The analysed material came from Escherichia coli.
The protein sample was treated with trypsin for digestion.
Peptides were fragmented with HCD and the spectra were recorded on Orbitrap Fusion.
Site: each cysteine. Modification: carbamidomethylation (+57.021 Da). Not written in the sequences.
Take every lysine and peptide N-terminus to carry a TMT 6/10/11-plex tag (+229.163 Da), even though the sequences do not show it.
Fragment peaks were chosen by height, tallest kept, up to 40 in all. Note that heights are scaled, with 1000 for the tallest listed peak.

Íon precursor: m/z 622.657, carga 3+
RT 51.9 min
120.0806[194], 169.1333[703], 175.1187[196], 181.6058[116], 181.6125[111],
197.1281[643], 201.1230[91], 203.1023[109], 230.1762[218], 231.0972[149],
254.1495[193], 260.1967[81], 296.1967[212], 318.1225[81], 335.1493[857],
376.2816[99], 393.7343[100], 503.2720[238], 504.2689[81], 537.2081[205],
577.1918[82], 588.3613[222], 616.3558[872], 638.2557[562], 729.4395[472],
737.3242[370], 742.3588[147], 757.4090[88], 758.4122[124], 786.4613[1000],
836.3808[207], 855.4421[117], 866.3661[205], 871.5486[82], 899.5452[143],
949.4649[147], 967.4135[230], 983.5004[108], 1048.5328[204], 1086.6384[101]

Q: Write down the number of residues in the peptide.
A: It has 15 residues.

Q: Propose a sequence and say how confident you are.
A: ESGLLGLTEVTSDCR, secure

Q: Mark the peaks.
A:
| m/z | ion |
|---|---|
| 175.12 | y1 +R |
| 335.15 | y2 +C |
| 537.21 | y4 +SD |
| 638.26 | y5 +T |
| 737.32 | y6 +V |
| 866.37 | y7 +E |
| 967.41 | y8 +T |
| 616.36 | b4 |
| 729.44 | b5 +L |
| 786.46 | b6 +G |
| 899.55 | b7 +L |
| 318.12 | y2-NH3 |
| 871.55 | a7 |
| 201.12 | VT internal |
| 203.10 | TE-CO internal |
| 231.10 | TE internal |

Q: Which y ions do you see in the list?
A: y1, y2, y4, y5, y6, y7 and y8.